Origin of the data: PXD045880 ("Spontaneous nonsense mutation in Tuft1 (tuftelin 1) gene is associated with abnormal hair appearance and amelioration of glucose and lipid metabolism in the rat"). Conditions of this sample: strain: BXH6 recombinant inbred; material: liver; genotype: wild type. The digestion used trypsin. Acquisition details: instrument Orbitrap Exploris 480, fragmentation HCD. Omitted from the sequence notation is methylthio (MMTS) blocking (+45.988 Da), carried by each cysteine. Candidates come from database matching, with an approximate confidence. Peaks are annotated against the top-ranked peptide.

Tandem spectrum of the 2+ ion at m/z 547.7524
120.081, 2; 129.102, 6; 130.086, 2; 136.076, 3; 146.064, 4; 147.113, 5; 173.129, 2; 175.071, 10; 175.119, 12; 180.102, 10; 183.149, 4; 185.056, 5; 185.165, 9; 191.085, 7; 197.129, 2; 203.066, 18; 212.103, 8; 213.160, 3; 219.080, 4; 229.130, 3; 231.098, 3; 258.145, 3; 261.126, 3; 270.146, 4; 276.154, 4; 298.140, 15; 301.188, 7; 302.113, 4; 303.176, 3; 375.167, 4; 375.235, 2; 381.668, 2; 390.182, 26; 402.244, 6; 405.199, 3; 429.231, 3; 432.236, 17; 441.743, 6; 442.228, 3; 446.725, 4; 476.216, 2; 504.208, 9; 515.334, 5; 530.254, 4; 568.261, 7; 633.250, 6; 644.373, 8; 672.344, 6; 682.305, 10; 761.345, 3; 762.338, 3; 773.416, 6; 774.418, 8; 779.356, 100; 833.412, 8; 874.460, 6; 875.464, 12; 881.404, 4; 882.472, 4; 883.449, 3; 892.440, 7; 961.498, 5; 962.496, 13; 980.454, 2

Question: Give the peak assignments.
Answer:
* 147.113 = y(1) +K
* 276.154 = y(2) +E
* 405.199 = y(3) +E
* 568.261 = y(4) +Y
* 682.305 = y(5) +N
* 779.356 = y(6) +P
* 390.182 = y(6)++
* 892.440 = y(7) +L
* 446.725 = y(7)++
* 203.066 = b(2) +DS
* 129.102 = y(1)-H2O
* 130.086 = y(1)-NH3
* 258.145 = y(2)-H2O
* 761.345 = y(6)-H2O
* 381.668 = y(6)-NH3++
* 185.056 = b(2)-H2O
* 298.140 = b(3)-H2O
* 175.071 = a(2)
* 212.103 = internal PN
* 375.167 = internal PNY
* 504.208 = internal PNYE
* 633.250 = internal PNYEE
* 136.076 = imm(Y)

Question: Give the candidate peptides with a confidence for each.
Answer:
1. DSLPNYEEK | very strong
Likely co-fragmented peptide: MSTEEIVQR, 2+, precursor 546.77. Ions: y(1) 175.119, b(2) 219.080, y(2) 303.176, y(3) 402.244, y(5) 644.373, y(6) 773.416, y(7) 874.460, y(8) 961.498